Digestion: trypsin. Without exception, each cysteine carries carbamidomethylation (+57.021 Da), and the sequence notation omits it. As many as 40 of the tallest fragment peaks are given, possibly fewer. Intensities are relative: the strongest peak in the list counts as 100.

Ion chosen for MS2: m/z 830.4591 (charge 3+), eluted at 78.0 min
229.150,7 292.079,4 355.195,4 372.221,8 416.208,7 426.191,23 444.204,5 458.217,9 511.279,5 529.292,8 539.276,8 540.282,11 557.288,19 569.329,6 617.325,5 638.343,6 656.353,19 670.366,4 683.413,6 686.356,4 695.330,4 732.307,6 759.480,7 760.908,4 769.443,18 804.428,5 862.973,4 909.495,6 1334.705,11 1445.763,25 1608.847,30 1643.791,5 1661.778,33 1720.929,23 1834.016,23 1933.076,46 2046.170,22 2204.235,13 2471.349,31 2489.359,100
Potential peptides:
  VGEGTIVIISSVTGTTSEIVDGVKK, probability 0.90
Modifications: none
Theoretical neutral mass: 2488.3636 Da
Measured neutral mass: 2488.355 Da
Peaks accounted for:
prec+: 2489.36
y(19)+: 1933.08
y(17)+: 1720.93
y(18)+: 1834.02
b(5)-H2O+: 426.19
y(20)+: 2046.17
b(7)+: 656.35
b(6)+: 557.29
b(8)+: 769.44
y(22)+: 2204.24
y(13)+: 1334.71
y(5)-NH3+: 529.29
b(6)-H2O+: 539.28
b(7)-H2O+: 638.34
b(5)+: 444.20
y(16)++: 804.43
y(15)++: 760.91